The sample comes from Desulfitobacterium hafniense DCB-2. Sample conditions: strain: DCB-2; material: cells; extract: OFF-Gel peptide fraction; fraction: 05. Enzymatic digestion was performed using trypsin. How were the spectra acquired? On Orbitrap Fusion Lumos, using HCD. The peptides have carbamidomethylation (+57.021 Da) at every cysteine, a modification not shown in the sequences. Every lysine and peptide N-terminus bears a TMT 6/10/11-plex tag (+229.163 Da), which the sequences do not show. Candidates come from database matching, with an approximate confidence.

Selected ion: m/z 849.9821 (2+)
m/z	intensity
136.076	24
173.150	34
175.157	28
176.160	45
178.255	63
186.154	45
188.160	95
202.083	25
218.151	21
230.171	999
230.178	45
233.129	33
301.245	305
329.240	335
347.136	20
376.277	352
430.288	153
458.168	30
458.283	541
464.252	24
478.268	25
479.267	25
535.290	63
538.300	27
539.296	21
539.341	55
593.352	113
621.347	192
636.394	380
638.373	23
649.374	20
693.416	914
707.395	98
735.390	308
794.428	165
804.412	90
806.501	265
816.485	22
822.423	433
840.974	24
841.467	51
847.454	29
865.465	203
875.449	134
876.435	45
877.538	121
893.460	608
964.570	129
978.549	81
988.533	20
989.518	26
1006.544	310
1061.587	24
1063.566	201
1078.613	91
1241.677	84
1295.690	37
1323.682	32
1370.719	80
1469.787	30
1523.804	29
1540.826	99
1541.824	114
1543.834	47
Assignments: 376.277 -> y(1) +K | 539.341 -> y(2) +Y | 636.394 -> y(3) +P | 693.416 -> y(4) +G | 806.501 -> y(5) +I | 877.538 -> y(6) +A | 964.570 -> y(7) +S | 1078.613 -> y(8) +N | 1241.677 -> y(9) +Y | 1370.719 -> y(10) +E | 329.240 -> b(1) +V | 458.283 -> b(2) +E | 621.347 -> b(3) +Y | 735.390 -> b(4) +N | 822.423 -> b(5) +S | 893.460 -> b(6) +A | 1006.544 -> b(7) +I | 1063.566 -> b(8) +G | 1323.682 -> b(10) +PY | 1061.587 -> y(8)-NH3 | 804.412 -> b(5)-H2O | 875.449 -> b(6)-H2O | 876.435 -> b(6)-NH3 | 988.533 -> b(7)-H2O | 989.518 -> b(7)-NH3 | 301.245 -> a(1) | 430.288 -> a(2) | 593.352 -> a(3) | 707.395 -> a(4) | 794.428 -> a(5) | 865.465 -> a(6) | 978.549 -> a(7) | 1295.690 -> a(10) | 840.974 -> prec-H2O 2+ | 841.467 -> prec-NH3 2+ | 202.083 -> internal NS | 136.076 -> imm(Y) | 230.171 -> tag ion
Peptide: VEYNSAIGPYK 99%
Chemical formula: C73[13C]8H125N15[15N]2O22
Theoretical neutral mass: 1697.9394 Da
Explained intensity: 88%
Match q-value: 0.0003
Organism: Desulfitobacterium hafniense
Stretches of unproven order: none